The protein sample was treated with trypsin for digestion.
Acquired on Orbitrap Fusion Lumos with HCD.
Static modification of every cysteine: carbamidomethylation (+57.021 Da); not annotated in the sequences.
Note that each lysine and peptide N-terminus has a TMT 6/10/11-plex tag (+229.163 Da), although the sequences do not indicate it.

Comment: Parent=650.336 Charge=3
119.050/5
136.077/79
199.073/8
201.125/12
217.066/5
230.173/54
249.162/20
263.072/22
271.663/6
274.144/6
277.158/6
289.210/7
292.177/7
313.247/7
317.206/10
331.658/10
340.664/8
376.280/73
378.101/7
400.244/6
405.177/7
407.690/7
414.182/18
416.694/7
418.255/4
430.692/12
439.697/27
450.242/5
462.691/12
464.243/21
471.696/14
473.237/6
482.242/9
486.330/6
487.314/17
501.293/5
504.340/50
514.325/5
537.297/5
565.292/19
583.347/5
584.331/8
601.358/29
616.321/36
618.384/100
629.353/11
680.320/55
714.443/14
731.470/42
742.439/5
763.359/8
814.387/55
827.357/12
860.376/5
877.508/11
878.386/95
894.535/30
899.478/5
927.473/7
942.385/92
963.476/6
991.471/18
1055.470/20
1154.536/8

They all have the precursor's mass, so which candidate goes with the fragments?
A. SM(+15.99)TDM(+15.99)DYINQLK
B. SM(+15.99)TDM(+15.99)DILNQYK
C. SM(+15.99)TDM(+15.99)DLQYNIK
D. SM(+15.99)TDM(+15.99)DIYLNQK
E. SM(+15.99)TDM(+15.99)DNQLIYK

Choice D (SM(+15.99)TDM(+15.99)DIYLNQK). Matched b and y fragment ions: 8 for A, 9 for B, 9 for C, 12 for D and 7 for E.

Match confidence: confident, 99%
What each peak is: 136.077 imm. Y, 230.173 tag ion, 249.162 int IY-CO, 263.072 int DM(+15.99), 277.158 int IY, 289.210 a1, 317.206 b1, 376.280 y1, 378.101 int DM(+15.99)D, 400.244 b2-CH4SO, 464.243 b2, 486.330 y2-H2O, 487.314 y2-NH3, 501.293 b3-CH4SO, 504.340 y2, 537.297 a3, 565.292 b3, 601.358 y3-NH3, 616.321 b4-CH4SO, 618.384 y3, 680.320 b4, 714.443 y4-NH3, 731.470 y4, 763.359 b5-CH4SO, 827.357 b5, 877.508 y5-NH3, 878.386 b6-CH4SO, 894.535 y5, 942.385 b6, 991.471 b7-CH4SO, 1055.470 b7, 1154.536 b8-CH4SO